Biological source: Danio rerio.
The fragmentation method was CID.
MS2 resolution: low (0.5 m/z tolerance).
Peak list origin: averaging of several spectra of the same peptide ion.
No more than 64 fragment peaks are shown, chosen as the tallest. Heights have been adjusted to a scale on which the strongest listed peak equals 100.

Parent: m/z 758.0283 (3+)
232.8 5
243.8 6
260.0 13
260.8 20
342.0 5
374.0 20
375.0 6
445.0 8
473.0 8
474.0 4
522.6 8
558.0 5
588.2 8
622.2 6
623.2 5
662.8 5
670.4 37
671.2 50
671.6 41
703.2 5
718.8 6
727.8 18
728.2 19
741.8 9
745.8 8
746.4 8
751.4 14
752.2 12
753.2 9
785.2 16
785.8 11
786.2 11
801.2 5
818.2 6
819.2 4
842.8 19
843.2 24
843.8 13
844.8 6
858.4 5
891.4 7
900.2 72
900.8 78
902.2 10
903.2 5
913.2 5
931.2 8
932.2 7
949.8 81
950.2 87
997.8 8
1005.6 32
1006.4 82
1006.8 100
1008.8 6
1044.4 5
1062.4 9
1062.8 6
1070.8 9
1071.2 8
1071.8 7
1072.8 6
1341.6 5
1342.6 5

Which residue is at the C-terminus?
Arginine, symbol R.

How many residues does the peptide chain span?
It contains 19 residues.

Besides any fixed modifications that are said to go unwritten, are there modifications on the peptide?
No modifications to list.

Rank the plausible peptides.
{"MEIVDDDIPSLWVHGFQDR": 0.99}

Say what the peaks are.
y17 2+ 1006.8, y16 2+ 950.2, y15 2+ 900.8, y11 2+ 671.2, y14 2+ 843.2, b3 374.0, y12 2+ 728.2, y13 2+ 785.2, y18 2+ 1070.8, y18-H2O 2+ or y18-NH3 2+ 1062.4, b5 588.2, y5 622.2, b7 818.2, b3 isotope 375.0, y11 isotope 1342.6, y8 1044.4, y11 1341.6, b6 703.2, y7 858.4

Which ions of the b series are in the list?
b3, b5, b6 and b7.